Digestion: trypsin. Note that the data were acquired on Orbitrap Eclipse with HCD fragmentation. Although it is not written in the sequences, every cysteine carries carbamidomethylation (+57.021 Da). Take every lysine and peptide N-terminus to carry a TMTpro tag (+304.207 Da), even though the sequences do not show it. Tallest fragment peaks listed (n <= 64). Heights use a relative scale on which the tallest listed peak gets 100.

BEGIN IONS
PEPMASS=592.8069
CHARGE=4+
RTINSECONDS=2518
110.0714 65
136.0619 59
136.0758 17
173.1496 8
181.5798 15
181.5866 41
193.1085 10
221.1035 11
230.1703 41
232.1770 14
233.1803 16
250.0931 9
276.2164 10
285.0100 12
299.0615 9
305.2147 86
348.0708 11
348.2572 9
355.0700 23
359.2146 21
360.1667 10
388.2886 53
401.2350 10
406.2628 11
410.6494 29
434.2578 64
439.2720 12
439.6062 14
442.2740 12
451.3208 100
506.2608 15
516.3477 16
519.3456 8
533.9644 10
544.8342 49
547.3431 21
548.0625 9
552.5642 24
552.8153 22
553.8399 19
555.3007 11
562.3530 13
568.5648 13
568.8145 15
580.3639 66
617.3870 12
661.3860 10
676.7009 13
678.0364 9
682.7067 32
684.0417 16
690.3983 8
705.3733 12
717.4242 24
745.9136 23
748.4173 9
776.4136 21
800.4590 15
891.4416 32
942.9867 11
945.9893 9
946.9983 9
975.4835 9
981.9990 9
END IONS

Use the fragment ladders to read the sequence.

Precursor at m/z 592.8069 and 4+, hence neutral mass 2367.198 Da.

From a start of water plus a proton (19.018), the y ions read from the C-terminal end:
y1 451.3208: +432.3030 = K(+304.21)
y2 580.3639: +129.0431 = E
y3 717.4242: +137.0603 = H
MH+ exceeds the last y ion by 1650.78, corresponding to an open gap

b ladder as read from the N-terminus, with a proton (1.007) as the base:
b1 434.2578: +433.2505 = E with the terminal +304.21
b2 547.3431: +113.0853 = L/I
b3 661.3860: +114.0429 = N
b4 776.4136: +115.0276 = D
b5 891.4416: +115.0280 = D

Given the precursor mass, the b ion at 891.4416 and the y ion at 717.4242 break bonds that are 760.35 apart: an open gap

Partial sequence: ELNDD[gap 760.35]HEK. Any L could be I.

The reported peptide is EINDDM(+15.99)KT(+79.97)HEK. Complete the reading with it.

760.35 Da is M(+15.99)K(+304.21)T(+79.97), whose residues add up to 760.352.
The peptide's calculated mass is 2367.196 Da.

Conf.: near certain
Peak labels: 110.0714 is imm. H; 305.2147 is intact tag; 359.2146 is y3++; 406.2628 is a1; 434.2578 is b1; 451.3208 is y1; 519.3456 is a2; 547.3431 is b2; 562.3530 is y2-H2O; 580.3639 is y2; 661.3860 is b3; 690.3983 is y6-H3PO4++; 717.4242 is y3; 748.4173 is a4; 776.4136 is b4; 800.4590 is y4-H3PO4; 891.4416 is b5